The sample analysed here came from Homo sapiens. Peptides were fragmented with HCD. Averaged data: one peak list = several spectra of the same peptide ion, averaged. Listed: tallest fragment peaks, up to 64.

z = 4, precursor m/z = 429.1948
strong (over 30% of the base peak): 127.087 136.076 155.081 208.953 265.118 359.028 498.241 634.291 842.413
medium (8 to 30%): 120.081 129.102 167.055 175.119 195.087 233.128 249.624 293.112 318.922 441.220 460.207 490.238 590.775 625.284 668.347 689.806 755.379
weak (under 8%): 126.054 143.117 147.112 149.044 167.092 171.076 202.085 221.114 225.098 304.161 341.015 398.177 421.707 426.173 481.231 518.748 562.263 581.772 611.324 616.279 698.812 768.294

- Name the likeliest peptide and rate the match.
  GPYESGSGHSSGLGHRE, confident

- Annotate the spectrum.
  136.08 is immonium Y | 127.09 is a2 | 498.24 is y4 | 634.29 is y13 2+ | 155.08 is b2 | 265.12 is internal YE-CO | 842.41 is y8 | 755.38 is y7 | 590.78 is y12 2+ | 668.35 is y6 | 625.28 is y13-H2O 2+ | 293.11 is internal YE | 490.24 is y9 2+ | 441.22 is y3 | 689.81 is y14-H2O 2+ | 195.09 is internal GH | 249.62 is y4 2+ | 698.81 is y14 2+ | 202.09 is internal GSG | 221.11 is y3 2+ | 421.71 is y8 2+ | 581.77 is y12-H2O 2+ | 304.16 is y2 | 611.32 is y5 | 562.26 is y11 2+ | 225.10 is internal HS | 518.75 is y10 2+ | 167.09 is internal GH-CO

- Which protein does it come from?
  Hornerin (HRNR, Q86YZ3), residues 1038 to 1054.

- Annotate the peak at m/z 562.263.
  m/z 562.263 represents y11 2+, namely the last 11 residues (SGHSSGLGHRE), charge 2+.

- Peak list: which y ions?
  y2, y3, y4, y5, y6, y7, y8, y9, y10, y11, y12, y13 and y14.